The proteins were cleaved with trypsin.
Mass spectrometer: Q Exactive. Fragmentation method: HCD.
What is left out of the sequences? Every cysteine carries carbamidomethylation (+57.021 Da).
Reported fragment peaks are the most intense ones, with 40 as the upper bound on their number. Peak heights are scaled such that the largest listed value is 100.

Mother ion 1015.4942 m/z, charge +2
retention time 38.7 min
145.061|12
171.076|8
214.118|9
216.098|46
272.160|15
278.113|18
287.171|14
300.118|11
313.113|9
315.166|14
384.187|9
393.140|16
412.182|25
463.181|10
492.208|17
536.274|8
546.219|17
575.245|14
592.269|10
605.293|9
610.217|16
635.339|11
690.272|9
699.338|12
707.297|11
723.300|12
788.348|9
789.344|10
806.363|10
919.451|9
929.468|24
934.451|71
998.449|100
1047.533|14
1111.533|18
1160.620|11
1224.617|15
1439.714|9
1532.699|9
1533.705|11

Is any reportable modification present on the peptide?
Yes. Present: oxidation on M15.

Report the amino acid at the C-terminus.
It is lysine (K).

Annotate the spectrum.
y8 at 998.449; y8-CH4SO at 934.451; b3 at 216.098; b5-NH3 at 412.182; y9 at 1111.533; int. NY at 278.113; int. VNYD at 492.208; int. PSDYM(+15.99) at 610.217; int. NYD at 393.140; y10 at 1224.617; y9-CH4SO at 1047.533; b4 at 315.166; a4 at 287.171; b6-NH3 at 575.245; y5 at 699.338; b2 at 145.061; int. PSDYM(+15.99)I at 723.300; int. PSD at 300.118; y10-CH4SO at 1160.620; y5-CH4SO at 635.339; b7 at 707.297; int. PSDY at 463.181; b6 at 592.269; b8-NH3 at 789.344; b8 at 806.363; int. VN at 214.118; b9 at 919.451; b7-NH3 at 690.272; y4 at 536.274

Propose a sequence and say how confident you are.
SGAVNYDVLIPSDYM(+15.99)IEK
Certainty: 99%

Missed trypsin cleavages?
Missed cleavages: none.

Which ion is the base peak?
Identity of m/z 998.449: y8 - the last 8 residues (PSDYMIEK), charge 1+.

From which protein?
Extracellular solute-binding protein family 1 (Cthe_0747, A3DDF3, Acetivibrio thermocellus), residues 77 to 94.